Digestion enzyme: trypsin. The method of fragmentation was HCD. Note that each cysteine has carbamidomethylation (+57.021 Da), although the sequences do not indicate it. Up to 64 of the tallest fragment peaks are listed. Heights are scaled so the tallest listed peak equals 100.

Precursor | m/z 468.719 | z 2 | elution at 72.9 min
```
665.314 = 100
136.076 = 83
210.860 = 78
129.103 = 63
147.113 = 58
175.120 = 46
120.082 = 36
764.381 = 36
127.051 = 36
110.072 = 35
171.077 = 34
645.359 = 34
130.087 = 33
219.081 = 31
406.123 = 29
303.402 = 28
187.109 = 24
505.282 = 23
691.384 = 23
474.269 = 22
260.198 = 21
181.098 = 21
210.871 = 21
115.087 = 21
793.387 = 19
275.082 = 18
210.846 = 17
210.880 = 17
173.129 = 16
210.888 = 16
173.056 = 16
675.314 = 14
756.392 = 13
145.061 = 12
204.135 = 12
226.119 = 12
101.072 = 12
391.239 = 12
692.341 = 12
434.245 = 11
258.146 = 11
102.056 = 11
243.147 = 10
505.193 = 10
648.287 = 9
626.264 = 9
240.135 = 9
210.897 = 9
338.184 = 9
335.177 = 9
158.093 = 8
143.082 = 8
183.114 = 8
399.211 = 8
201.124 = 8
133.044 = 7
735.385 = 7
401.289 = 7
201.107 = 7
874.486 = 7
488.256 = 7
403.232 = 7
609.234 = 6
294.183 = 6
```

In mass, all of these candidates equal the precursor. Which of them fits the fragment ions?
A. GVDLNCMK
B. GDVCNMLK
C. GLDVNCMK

The answer is B. b and y ion matches: 2 for A, 7 for B and 1 for C.

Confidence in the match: firm, 99%
What each peak is:
ion	m/z
y1-H2O	129.103
y1-NH3	130.087
imm C(cam)	133.044
a2	145.061
y1	147.113
b2	173.056
y2	260.198
y3	391.239
int. CNM	406.123
y4-NH3	488.256
int. VCNM	505.193
y4	505.282
y5-NH3	648.287
y5	665.314
y6	764.381